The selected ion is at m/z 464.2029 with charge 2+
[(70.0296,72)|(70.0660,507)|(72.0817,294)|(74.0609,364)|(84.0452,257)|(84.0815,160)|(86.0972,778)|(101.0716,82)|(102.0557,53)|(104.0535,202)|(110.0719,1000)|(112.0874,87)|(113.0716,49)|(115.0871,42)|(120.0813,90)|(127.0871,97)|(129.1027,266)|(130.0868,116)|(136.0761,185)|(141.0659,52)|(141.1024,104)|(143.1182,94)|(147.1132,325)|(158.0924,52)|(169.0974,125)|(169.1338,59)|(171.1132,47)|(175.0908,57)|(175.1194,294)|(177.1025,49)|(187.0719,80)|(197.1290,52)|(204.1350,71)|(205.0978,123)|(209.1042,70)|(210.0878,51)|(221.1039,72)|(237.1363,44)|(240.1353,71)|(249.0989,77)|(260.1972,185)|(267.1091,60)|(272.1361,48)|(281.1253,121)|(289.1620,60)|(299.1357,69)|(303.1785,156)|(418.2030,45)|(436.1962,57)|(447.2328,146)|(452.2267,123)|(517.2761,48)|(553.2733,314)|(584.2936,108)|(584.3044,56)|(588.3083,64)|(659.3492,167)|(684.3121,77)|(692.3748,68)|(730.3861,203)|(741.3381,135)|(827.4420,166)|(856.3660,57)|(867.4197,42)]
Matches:
1. AN[Deamidated]GMTYNR 0.99
Modifications: deamidation on N2
Chemical formula: C37H58N12O14S
Precursor mass error: -0.4 ppm
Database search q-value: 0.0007
Protein: Large ribosomal subunit protein bL20 (rplT, A0ABY3ZB55)
Protein's organism: Streptomyces rimosus
Neutral mass: 926.391 Da
Order taken from the database: none
What each peak is:
[(70.0296,72) "?"|(70.0660,507) "?"|(72.0817,294) "?"|(74.0609,364) "imm T"|(84.0452,257) "?"|(84.0815,160) "?"|(86.0972,778) "?"|(101.0716,82) "?"|(102.0557,53) "?"|(104.0535,202) "imm M"|(110.0719,1000) "?"|(112.0874,87) "imm R-NH3"|(113.0716,49) "?"|(115.0871,42) "?"|(120.0813,90) "?"|(127.0871,97) "?"|(129.1027,266) "?"|(130.0868,116) "?"|(136.0761,185) "imm Y"|(141.0659,52) "?"|(141.1024,104) "?"|(143.1182,94) "?"|(147.1132,325) "?"|(158.0924,52) "y1-NH3"|(169.0974,125) "?"|(169.1338,59) "?"|(171.1132,47) "?"|(175.0908,57) "?"|(175.1194,294) "y1"|(177.1025,49) "?"|(187.0719,80) "b2"|(197.1290,52) "?"|(204.1350,71) "?"|(205.0978,123) "?"|(209.1042,70) "?"|(210.0878,51) "?"|(221.1039,72) "?"|(237.1363,44) "?"|(240.1353,71) "?"|(249.0989,77) "?"|(260.1972,185) "?"|(267.1091,60) "?"|(272.1361,48) "y2-NH3"|(281.1253,121) "?"|(289.1620,60) "y2"|(299.1357,69) "?"|(303.1785,156) "?"|(418.2030,45) "?"|(436.1962,57) "?"|(447.2328,146) "?"|(452.2267,123) "y3"|(517.2761,48) "?"|(553.2733,314) "y4"|(584.2936,108) "?"|(584.3044,56) "?"|(588.3083,64) "?"|(659.3492,167) "?"|(684.3121,77) "y5"|(692.3748,68) "?"|(730.3861,203) "?"|(741.3381,135) "y6"|(827.4420,166) "?"|(856.3660,57) "y7"|(867.4197,42) "?"]

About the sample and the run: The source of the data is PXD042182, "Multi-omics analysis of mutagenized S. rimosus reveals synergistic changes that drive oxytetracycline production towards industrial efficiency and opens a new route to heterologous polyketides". The analysed material came from Streptomyces rimosus subsp. rimosus. Sample details: material: cells. Proteins were subjected to digestion with trypsin. Measured on Q Exactive HF. Fragment m/z values are singly charged equivalents where a charge could be assigned, and as recorded otherwise.